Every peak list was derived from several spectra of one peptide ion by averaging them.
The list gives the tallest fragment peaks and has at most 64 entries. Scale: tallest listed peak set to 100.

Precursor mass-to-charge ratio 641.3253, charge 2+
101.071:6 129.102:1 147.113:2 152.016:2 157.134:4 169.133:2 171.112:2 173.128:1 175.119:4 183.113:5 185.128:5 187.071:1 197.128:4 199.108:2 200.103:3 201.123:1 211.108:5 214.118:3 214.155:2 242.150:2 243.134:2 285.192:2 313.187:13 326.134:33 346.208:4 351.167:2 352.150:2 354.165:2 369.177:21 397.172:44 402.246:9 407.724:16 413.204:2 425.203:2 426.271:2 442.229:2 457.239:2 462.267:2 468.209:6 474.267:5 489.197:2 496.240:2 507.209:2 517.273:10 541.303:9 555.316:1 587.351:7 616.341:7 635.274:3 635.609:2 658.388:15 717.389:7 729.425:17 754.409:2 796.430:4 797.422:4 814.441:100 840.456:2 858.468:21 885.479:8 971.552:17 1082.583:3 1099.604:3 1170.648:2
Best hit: E[-18.0106]VDAAPTVDLNR
Confidence: secure, 99%
Source protein: Keratin, type I cuticular Ha1 (KRT31, Q15323)
Location: 212-223
Species: Homo sapiens
Residues whose order the peaks leave open: E1-V2, L10-N11
Labelled peaks:
101.071 6 n/a
129.102 1 n/a
147.113 2 n/a
152.016 2 n/a
157.134 4 n/a
169.133 2 n/a
171.112 2 int PT-CO
173.128 1 int TV-CO
175.119 4 y1
183.113 5 a2
185.128 5 n/a
187.071 1 int DA
197.128 4 n/a
199.108 2 int PT
200.103 3 n/a
201.123 1 int TV
211.108 5 b2
214.118 3 n/a
214.155 2 n/a
242.150 2 n/a
243.134 2 n/a
285.192 2 n/a
313.187 13 n/a
326.134 33 b3
346.208 4 n/a
351.167 2 n/a
352.150 2 n/a
354.165 2 n/a
369.177 21 a4
397.172 44 b4
402.246 9 y3
407.724 16 y7²⁺
413.204 2 int PTVD
425.203 2 n/a
426.271 2 n/a
442.229 2 int VDLN
457.239 2 n/a
462.267 2 n/a
468.209 6 b5
474.267 5 n/a
489.197 2 n/a
496.240 2 n/a
507.209 2 n/a
517.273 10 y4
541.303 9 n/a
555.316 1 n/a
587.351 7 n/a
616.341 7 y5
635.274 3 n/a
635.609 2 n/a
658.388 15 n/a
717.389 7 y6
729.425 17 n/a
754.409 2 n/a
796.430 4 y7-H2O
797.422 4 y7-NH3
814.441 100 y7
840.456 2 n/a
858.468 21 n/a
885.479 8 y8
971.552 17 n/a
1082.583 3 n/a
1099.604 3 n/a
1170.648 2 n/a

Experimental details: Taxon: Homo sapiens. Peptides were fragmented with HCD.